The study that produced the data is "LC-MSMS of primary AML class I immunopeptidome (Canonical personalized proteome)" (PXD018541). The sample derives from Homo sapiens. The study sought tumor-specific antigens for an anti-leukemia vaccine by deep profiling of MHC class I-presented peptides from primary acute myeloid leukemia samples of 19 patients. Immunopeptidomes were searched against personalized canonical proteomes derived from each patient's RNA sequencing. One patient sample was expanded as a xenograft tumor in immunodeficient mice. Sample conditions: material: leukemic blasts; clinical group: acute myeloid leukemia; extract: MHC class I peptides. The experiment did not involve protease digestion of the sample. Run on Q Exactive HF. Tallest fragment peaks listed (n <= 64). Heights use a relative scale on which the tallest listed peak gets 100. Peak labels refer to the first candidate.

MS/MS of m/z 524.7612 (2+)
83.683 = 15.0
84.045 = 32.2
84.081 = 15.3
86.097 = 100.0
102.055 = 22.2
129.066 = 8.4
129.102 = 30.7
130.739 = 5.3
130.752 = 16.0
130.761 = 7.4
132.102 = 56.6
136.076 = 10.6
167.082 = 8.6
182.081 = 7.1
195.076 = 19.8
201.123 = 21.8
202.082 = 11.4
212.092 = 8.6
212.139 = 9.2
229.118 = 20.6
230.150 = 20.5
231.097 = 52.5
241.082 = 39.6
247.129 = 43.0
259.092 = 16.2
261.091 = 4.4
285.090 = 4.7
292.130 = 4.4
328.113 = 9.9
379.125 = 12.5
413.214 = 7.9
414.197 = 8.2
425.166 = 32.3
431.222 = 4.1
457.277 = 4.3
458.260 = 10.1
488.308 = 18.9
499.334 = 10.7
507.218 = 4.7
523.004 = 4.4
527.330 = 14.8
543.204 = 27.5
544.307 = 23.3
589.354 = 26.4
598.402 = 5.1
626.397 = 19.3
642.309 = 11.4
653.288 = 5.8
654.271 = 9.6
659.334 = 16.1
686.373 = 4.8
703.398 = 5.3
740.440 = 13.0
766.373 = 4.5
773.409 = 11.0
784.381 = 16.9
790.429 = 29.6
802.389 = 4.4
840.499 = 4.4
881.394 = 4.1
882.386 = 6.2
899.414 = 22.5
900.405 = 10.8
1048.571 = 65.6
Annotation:
132.102 → y1 +L
247.129 → y2 +D
488.308 → y4 +KI
589.354 → y5 +T
703.398 → y6 +N
790.429 → y7 +S
259.092 → b2 +EE
802.389 → b7
229.118 → y2-H2O
686.373 → y6-NH3
773.409 → y7-NH3
241.082 → b2-H2O
328.113 → b3-H2O
543.204 → b5-H2O
784.381 → b7-H2O
899.414 → b8-H2O
102.055 → a1
231.097 → a2
202.082 → internal-SN
212.139 → internal-TK-H2O
230.150 → internal-TK
431.222 → internal-SNTK
457.277 → internal-NTKI
458.260 → internal-TKID
84.045 → E-H2O immonium
84.081 → K-NH3 immonium
86.097 → L/I immonium
Possible identities: {"EESNTKIDL": "99%"}
PTMs: none
Chemical formula: C43H73N11O19
Monoisotopic mass: 1047.5084 Da
Error: -0.5 ppm
Bonds covered: 6 of 8
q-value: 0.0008
Precursor neutral mass: 1047.508 Da
Stretches of unproven order: K6-I7